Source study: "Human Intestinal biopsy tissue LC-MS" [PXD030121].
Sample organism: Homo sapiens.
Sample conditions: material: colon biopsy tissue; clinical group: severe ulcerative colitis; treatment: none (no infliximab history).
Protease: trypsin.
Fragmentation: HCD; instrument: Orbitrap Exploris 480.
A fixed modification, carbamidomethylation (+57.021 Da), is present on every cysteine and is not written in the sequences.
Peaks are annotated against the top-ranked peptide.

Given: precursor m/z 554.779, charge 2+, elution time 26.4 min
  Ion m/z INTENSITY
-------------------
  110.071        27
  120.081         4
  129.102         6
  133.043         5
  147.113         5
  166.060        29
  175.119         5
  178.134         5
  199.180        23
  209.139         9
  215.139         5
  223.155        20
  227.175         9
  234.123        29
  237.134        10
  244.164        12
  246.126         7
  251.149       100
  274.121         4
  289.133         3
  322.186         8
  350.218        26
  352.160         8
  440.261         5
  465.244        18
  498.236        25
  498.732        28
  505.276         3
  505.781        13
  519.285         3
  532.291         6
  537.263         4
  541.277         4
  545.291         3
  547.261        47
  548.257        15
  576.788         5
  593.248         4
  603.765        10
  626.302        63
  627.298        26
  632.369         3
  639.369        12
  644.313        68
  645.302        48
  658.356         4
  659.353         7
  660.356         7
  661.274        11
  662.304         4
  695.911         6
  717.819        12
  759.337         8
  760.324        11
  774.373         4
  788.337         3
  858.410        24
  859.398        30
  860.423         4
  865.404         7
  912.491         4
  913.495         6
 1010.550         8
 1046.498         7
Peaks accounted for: 110.071 [immonium H], 120.081 [immonium F], 175.119 [y1], 209.139 [int. HV-CO], 223.155 [a2], 237.134 [int. HV], 251.149 [b2], 322.186 [y2], 350.218 [b3], 352.160 [int. HVD], 465.244 [b4], 498.236 [y8++], 547.261 [y4], 626.302 [y5-H2O], 644.313 [y5], 759.337 [y6], 858.410 [y7]
Interpretation: LHVDPE[-18.0106]NFR (85%); alternatively something else (15%)
Modified residues: dehydration on E6
Molecular formula: C50H73N15O14
Bonds covered: 7 of 8
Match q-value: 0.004
Precursor neutral mass: 1107.543 Da
Stretches of unproven order: E6-N7